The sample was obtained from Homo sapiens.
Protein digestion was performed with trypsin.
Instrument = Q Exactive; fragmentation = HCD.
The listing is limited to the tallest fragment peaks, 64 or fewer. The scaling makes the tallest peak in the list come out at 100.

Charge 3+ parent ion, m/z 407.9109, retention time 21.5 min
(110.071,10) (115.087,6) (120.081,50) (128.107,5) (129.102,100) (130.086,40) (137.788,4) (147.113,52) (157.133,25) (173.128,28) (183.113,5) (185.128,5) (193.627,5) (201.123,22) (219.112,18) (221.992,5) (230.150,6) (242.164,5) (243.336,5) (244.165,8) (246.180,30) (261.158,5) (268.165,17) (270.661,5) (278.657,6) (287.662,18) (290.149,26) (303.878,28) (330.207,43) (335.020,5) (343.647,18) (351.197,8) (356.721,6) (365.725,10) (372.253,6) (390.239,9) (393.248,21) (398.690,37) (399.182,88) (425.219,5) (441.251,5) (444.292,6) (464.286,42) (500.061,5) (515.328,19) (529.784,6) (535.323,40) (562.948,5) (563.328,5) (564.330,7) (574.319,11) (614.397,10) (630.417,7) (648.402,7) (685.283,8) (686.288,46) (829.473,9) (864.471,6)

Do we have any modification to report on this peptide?
No, nothing to report.

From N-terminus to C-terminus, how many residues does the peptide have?
Residues: 11.

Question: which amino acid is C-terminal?
The residue is lysine (K).

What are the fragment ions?
y1 +K 147.113
y2 +V 246.180
y3 +F 393.248
y4 +A 464.286
y5 +A 535.323
y5^2+ 268.165
y6 +I 648.402
y8 +TD 864.471
b2 +TK 230.150
b5 +KTD 574.319
b5^2+ 287.662
b8 +IAA 829.473
y1-18 129.102
y1-17 130.086
b5-18^2+ 278.657
int. AAF 290.149
imm. F 120.081

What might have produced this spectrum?
TKKTDIAAFVK
Match confidence: 99%

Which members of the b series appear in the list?
b2, b5 and b8.

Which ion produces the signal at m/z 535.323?
m/z 535.323 is identified as y5, representing the last 5 residues (AAFVK), charge 1+.

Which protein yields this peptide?
Dual specificity mitogen-activated protein kinase kinase 3 (MAP2K3, P46734), residues 330 to 340.